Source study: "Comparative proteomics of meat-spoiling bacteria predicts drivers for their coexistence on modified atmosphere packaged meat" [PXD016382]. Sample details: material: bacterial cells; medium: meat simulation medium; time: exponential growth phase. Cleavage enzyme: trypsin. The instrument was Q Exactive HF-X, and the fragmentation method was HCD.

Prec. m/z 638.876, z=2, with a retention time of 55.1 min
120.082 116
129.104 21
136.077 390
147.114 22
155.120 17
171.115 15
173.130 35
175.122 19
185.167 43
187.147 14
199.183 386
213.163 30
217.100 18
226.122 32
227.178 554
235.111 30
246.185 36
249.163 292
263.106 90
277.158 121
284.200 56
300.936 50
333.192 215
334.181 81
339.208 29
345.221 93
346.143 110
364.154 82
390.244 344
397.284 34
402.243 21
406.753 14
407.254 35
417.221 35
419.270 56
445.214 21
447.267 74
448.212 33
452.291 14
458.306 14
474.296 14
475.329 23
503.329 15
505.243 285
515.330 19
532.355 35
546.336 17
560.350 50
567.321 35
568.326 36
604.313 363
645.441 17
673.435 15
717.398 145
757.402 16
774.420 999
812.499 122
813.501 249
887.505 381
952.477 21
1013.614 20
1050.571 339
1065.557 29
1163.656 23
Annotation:
* 175.12 = y1
* 333.19 = y3
* 505.24 = y5
* 604.31 = y6
* 717.40 = y7
* 774.42 = y8
* 887.51 = y9
* 1050.57 = y10
* 1163.66 = y11
* 227.18 = b2
* 390.24 = b3
* 503.33 = b4
* 560.35 = b5
* 673.44 = b6
* 199.18 = a2
* 532.36 = a5
* 645.44 = a6
* 171.12 = internal IG
* 185.17 = internal IV-CO
* 213.16 = internal IV
* 249.16 = internal LY-CO
* 277.16 = internal LY
* 284.20 = internal IGI
* 334.18 = internal YIG
* 447.27 = internal LYIG
* 136.08 = imm. Y
Ranked matches:
1. LLYIGIVGDTGR [99%]
Elemental formula: C58H97N15O17; Theoretical neutral mass: 1275.7187 Da; Bonds covered: 9 of 11; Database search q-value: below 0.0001; Neutral mass: 1275.737 Da